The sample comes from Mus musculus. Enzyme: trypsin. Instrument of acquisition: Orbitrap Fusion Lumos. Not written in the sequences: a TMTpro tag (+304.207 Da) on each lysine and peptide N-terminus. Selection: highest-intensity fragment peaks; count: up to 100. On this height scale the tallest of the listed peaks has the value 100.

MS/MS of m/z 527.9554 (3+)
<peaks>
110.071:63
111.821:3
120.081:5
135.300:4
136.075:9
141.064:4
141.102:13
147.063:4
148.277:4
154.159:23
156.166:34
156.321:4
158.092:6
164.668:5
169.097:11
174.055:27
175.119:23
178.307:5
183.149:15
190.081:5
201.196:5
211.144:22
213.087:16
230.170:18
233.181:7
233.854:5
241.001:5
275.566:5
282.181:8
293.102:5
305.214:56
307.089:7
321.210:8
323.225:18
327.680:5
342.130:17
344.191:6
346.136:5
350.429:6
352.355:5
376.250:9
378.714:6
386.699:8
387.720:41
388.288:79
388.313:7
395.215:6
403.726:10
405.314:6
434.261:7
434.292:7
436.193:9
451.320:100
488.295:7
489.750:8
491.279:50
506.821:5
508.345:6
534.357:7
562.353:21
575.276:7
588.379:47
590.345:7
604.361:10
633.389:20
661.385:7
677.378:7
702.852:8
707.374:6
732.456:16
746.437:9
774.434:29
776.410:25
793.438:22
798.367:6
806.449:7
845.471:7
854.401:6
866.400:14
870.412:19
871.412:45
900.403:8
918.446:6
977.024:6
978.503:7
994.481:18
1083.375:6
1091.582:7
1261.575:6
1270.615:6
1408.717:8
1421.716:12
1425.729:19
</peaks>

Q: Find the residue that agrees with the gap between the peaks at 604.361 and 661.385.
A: Subtraction gives 57.024, which matches the residue mass of glycine (G) (57.021).

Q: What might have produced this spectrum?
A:
  ADLGDW[+31.9898]HK (0.90)

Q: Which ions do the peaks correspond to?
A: 451.320 is y1, 588.379 is y2, 806.449 is y3, 403.726 is y3^2, 978.503 is y5, 489.750 is y5^2, 1091.582 is y6, 376.250 is b1, 491.279 is b2, 604.361 is b3, 661.385 is b4, 776.410 is b5, 994.481 is b6, 434.292 is y1-17, 395.215 is y3-17^2, 633.389 is a4, 110.071 is imm. H, 305.214 is whole tag

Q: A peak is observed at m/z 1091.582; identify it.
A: m/z: 1091.582 | Ion: y6 | Description: the last 6 residues (LGDWHK), charge 1+

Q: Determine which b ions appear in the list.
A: b1, b2, b3, b4, b5 and b6.

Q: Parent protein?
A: Titin (Ttn, A2ASS6), residues 30084 to 30091.

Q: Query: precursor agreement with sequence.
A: Compared with the calculated m/z (527.9554), the error amounts to 0.0 ppm.